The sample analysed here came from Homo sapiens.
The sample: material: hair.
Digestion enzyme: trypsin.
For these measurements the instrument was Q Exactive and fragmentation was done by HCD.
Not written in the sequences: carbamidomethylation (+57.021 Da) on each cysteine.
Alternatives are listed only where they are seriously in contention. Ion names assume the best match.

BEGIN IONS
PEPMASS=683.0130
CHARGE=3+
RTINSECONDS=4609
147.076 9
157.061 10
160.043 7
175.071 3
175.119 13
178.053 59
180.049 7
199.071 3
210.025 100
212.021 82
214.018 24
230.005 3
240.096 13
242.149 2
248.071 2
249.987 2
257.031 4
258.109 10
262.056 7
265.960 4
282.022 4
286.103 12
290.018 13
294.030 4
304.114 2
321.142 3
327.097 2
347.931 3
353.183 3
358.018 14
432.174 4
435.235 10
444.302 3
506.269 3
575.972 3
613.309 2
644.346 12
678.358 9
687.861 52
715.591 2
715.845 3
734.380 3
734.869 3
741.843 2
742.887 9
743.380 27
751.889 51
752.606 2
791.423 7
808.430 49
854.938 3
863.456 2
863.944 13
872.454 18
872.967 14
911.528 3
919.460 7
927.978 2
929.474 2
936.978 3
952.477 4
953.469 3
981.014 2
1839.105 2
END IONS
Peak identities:
y1	175.12
y3	444.30
y10²⁺	644.35
y11²⁺	687.86
y12²⁺	751.89
y13²⁺	808.43
y14²⁺	872.45
b2	175.07
b3	304.11
b4	432.17
y7-NH3	911.53
y12-H2O²⁺	742.89
y12-NH3²⁺	743.38
y14-H2O²⁺	863.46
y14-NH3²⁺	863.94
y15-H2O²⁺	927.98
b2-H2O	157.06
b3-H2O	286.10
a2	147.08
Top candidate: SSEQLQSCQAEIIELRR
Conf.: very high
Formula: C83H143N27O31S; Theoretical neutral mass: 2046.0164 Da; Matched intensity: 39%; Backbone bonds with an ion: 8 of 16; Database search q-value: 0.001; Cleavage: one end was not made by the enzyme; Order not fixed by the main ion series: C8-E14, L15-R16